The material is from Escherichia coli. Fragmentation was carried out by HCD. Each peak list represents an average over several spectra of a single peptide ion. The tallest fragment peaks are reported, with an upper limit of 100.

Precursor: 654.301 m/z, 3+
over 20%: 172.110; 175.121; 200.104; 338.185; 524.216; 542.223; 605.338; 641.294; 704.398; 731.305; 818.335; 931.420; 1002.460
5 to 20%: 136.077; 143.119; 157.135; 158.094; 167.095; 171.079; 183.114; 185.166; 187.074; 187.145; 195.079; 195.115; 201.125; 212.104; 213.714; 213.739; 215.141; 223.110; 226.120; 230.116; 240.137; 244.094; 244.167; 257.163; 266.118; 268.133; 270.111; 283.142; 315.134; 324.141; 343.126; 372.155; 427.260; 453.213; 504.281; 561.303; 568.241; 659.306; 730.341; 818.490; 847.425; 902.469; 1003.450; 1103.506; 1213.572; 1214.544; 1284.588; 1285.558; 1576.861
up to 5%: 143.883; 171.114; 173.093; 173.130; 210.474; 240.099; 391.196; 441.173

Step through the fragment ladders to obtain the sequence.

Charge 3+ and m/z 654.301 put the neutral mass of the precursor at 1959.881 Da.

y ladder as read from the C-terminus, with water plus a proton (19.018) as the base:
y1 175.121: +156.103 = R
y2 338.185: +163.064 = Y
y3 453.213: +115.028 = D
y4 568.241: +115.028 = D
y5 731.305: +163.064 = Y
y6 818.335: +87.030 = S
y7 931.420: +113.085 = L/I
y8 1002.460: +71.040 = A
y9 1103.506: +101.046 = T
Delta mass, final y ion to intact peptide (MH+): 857.38 = a stretch that the mass alone does not identify

b series, N-terminal residue first, counted from a proton (1.007):
b2 200.104: +199.097 = maybe A + Q; order not shown
b3 315.134: +115.030 = D
b4 372.155: +57.021 = G
b(n) 659.306: +287.151 = maybe M + R; order not shown
b(n) 730.341: +71.035 = A

Joining the ladders at b 730.341 and y 1103.506: 128.05 = Q

Result: [199.097 Da]DG[287.151 Da]AQTALSYDDYR, incomplete where a mass is shown. Any L could be I.

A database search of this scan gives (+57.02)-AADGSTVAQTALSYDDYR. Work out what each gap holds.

The gap of 199.097 is (+57.02)-AA, calculated 199.096.
The gap of 287.151 is STV, calculated 287.148.
Whole peptide: calculated 1959.881 Da, measured 1959.881.

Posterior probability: 0.95
Marked peaks: y1 at 175.121, y2 at 338.185, y3 at 453.213, y4 at 568.241, y5 at 731.305, y6 at 818.335, y7 at 931.420, y8 at 1002.460, y9 at 1103.506, b2 at 200.104, b3 at 315.134, b4 at 372.155, b7 at 659.306, b8 at 730.341, y1-17 at 158.094, y10-17 at 1214.544, y11-18 at 1284.588, b5-18 at 441.173, b6-18 at 542.223, b7-18 at 641.294, b13-17 at 1213.572, a2 at 172.110, int VA-28 at 143.119, int VA at 171.114, int TA at 173.093, int TV-28 at 173.130, int TV-18 at 183.114, int AD at 187.074, int TV at 201.125, int QT-18 at 212.104, int QT at 230.116, int ADG at 244.094, imm. Y at 136.077, y8 isotope at 1003.450